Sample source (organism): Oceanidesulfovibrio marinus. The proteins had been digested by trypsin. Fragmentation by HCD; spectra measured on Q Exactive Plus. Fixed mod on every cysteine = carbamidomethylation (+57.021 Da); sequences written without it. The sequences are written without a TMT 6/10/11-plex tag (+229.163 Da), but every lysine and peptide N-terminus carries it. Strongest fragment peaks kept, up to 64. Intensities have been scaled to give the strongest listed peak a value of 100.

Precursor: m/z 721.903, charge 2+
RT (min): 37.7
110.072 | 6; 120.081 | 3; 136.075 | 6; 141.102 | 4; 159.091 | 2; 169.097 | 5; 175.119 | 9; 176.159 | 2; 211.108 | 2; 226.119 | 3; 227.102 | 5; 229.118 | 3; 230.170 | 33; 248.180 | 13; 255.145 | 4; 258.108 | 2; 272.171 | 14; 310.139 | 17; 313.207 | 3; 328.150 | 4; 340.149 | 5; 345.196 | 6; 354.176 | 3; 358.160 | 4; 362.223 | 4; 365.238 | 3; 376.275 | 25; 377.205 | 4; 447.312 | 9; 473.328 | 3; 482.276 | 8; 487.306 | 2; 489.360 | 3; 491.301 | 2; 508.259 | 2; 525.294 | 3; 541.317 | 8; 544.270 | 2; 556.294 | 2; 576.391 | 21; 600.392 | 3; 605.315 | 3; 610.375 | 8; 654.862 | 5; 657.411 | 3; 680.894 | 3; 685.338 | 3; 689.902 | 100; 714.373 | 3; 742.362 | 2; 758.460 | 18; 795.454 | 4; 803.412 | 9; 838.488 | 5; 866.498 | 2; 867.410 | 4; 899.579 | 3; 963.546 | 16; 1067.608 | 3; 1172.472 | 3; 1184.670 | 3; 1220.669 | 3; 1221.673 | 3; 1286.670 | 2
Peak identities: 376.275 y1 +K; 489.360 y2 +I; 576.391 y3 +S; 838.488 y5 +FN(deam); 377.205 b1 +M(ox); 605.315 b3 +LD; 867.410 b5 +FN(deam); 525.294 y7-17^2+; 541.317 b3-64; 803.412 b5-64; 689.902 precursor-64^2+; 120.081 imm. F; 230.170 cleaved tag
Proposed peptide: M(ox)LDFN(deam)SIK (almost certain)
Modified residues: oxidation on M1 and deamidation on N5
Formula: C59[13C]8H109N11[15N]2O19S
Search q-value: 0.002
Neutral mass: 1441.791 Da
Residues the ladder does not order: L2-D3, F4-N5